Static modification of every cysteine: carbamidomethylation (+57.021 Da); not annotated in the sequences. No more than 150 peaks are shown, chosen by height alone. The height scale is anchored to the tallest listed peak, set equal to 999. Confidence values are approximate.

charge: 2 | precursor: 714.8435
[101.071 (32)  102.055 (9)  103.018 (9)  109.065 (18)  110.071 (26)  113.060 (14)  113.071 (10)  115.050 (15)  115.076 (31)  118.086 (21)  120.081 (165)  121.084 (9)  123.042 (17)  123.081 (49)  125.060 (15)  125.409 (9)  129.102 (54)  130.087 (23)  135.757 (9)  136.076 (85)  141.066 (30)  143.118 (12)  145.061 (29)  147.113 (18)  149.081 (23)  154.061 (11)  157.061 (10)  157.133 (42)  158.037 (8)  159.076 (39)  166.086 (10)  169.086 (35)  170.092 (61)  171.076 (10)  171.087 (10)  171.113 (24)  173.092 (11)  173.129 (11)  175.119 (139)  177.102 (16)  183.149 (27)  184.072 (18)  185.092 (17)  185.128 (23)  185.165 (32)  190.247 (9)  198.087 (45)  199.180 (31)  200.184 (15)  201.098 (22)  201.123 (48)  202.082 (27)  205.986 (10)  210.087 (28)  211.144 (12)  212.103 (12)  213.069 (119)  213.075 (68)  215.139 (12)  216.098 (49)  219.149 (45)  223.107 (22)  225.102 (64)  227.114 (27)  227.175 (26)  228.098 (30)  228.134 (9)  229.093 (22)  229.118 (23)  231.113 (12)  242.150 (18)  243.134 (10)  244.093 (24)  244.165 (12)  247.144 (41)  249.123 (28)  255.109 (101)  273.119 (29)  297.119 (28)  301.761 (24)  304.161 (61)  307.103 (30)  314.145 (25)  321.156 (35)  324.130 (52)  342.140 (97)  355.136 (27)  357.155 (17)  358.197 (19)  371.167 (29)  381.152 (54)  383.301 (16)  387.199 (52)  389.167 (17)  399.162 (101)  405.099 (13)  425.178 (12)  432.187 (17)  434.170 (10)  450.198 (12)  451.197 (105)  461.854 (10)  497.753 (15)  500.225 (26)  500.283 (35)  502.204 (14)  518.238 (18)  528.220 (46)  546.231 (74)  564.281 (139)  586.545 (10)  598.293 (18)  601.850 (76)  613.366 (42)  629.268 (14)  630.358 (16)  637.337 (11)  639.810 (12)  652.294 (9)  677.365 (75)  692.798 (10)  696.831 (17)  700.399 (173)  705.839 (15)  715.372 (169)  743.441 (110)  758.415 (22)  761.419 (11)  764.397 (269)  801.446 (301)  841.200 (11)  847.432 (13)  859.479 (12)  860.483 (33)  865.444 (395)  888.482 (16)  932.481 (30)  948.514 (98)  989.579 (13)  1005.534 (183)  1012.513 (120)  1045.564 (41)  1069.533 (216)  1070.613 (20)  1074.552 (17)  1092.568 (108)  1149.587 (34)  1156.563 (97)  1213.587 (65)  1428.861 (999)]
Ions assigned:
- immonium E, 102.055
- b2, 115.050
- immonium F, 120.081
- immonium F isotope, 121.084
- y1, 175.119
- int GSG-H2O, 184.072
- b3-H2O, 198.087
- int GSG, 202.082
- b3, 216.098
- b4-H2O, 255.109
- b4, 273.119
- y2, 304.161
- b5-H2O, 342.140
- y3-CH4SO, 387.199
- b6-H2O, 399.162
- y3-NH3, 434.170
- y3, 451.197
- y8-H2O++, 497.753
- y4-CH4SO, 500.283
- b7-H2O, 546.231
- y4, 564.281
- y11-H2O++, 598.293
- y5-CH4SO, 613.366
- y5, 677.365
- y6-CH4SO, 700.399
- precursor-H2O++, 705.839
- y6, 764.397
- y7-CH4SO, 801.446
- y7-H2O, 847.432
- y7, 865.444
- y8-CH4SO, 948.514
- y9-CH4SO, 1005.534
- y8, 1012.513
- y9, 1069.533
- y10-CH4SO, 1092.568
- y11-CH4SO, 1149.587
- y10, 1156.563
- y11, 1213.587
Peptide matches:
1) GGTGSGFTSLLM(+15.99)ER (confident)
PTMs: oxidation on M12 | Chemical formula: C59H97N17O22S | Precursor error: +0.7 ppm | Cleavages seen: 12 of 13 | Precursor neutral mass: 1427.672 Da

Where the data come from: In terms of species, the sample is from Homo sapiens. Recorded for this sample: strain: U2OS; material: cell lysate pull-down (bound fraction); extract: nanotrap immunoprecipitation. Digestion protease: trypsin. Mass spectrometer: Q Exactive HF. The software merged each recognised isotope cluster into one peak at charge 1.